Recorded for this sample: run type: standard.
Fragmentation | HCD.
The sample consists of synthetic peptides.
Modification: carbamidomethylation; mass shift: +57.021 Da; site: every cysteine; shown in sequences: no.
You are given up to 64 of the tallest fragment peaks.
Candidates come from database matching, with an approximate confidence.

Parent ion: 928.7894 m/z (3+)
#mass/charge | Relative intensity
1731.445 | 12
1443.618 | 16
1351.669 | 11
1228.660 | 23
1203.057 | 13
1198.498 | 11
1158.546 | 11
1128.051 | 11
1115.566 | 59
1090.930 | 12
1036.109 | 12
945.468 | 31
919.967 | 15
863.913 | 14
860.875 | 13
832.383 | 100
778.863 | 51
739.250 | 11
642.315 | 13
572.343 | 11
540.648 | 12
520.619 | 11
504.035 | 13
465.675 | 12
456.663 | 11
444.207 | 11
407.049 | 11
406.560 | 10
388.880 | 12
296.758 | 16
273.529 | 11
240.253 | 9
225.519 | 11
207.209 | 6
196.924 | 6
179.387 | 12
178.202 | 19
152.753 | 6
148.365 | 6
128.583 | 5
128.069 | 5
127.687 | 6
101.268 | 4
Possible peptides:
1. GPVSSDVEENDSLNLLGILPNNSDSAK [weak]
Precursor neutral mass: 2783.346 Da
Annotation:
  832.383 y8
  945.468 y9
  1115.566 y11
  1228.660 y12
  642.315 b7
  1443.618 b14
  1198.498 b12-H2O